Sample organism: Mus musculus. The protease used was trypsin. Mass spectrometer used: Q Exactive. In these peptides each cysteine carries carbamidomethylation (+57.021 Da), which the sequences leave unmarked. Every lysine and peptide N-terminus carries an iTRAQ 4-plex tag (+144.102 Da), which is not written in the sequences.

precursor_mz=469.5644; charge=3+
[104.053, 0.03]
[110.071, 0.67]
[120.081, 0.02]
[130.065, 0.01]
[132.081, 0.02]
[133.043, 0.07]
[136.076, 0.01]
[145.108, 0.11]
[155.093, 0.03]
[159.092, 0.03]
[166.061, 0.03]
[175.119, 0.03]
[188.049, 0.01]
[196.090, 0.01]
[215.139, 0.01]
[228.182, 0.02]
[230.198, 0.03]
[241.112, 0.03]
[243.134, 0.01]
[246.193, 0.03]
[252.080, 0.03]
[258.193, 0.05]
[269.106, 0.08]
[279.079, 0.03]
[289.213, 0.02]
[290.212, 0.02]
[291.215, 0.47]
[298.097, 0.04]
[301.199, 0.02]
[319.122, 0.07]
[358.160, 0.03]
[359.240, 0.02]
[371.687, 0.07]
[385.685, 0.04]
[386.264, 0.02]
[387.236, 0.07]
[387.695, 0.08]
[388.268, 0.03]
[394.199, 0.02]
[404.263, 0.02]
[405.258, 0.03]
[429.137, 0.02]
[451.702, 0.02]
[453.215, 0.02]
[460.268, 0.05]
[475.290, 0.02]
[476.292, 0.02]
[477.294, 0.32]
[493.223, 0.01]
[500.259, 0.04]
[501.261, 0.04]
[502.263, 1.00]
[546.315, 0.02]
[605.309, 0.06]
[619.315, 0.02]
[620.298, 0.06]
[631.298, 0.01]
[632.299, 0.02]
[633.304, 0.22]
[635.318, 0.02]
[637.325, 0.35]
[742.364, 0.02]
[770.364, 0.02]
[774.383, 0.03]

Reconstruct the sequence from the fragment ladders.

Precursor m/z = 469.5644, charge = 3+, neutral mass = 1405.671 Da.

From the C-terminus, the y series, with water plus one proton (19.018) as its origin:
y1 291.215: +272.197 = K(+144.10)
y2 477.294: +186.079 = W
y3 637.325: +160.031 = C(+57.02)
y4 774.383: +137.058 = H
Mass difference, last y ion to MH+: 632.30 = unidentified residues

b series, N-terminal residue first, counted from a proton (1.007):
b1 258.193: +257.186 = L/I with the terminal +144.10
b2 387.236: +129.043 = E
b3 502.263: +115.027 = D
b4 633.304: +131.041 = M
b5 770.364: +137.060 = H
The gap from the last b ion to the whole peptide (MH+, less water) is 618.30, which corresponds to unidentified residues

The assignment is LEDMHCWK, and calculation gives its mass as 1405.673 Da. The mass differences alone cannot distinguish L from I.

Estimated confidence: high, 99%
Peaks accounted for: 291.215 = y1+, 477.294 = y2+, 637.325 = y3+, 774.383 = y4+, 387.695 = y4++, 453.215 = y5++, 258.193 = b1+, 387.236 = b2+, 502.263 = b3+, 633.304 = b4+, 770.364 = b5+, 385.685 = b5++, 460.268 = y2-NH3+, 619.315 = y3-H2O+, 620.298 = y3-NH3+, 230.198 = a1+, 359.240 = a2+, 605.309 = a4+, 742.364 = a5+, 241.112 = internal MH-CO, 269.106 = internal MH, 298.097 = internal HC, 429.137 = internal MHC, 104.053 = imm. M, 110.071 = imm. H, 133.043 = imm. C(cam), 159.092 = imm. W, 145.108 = intact tag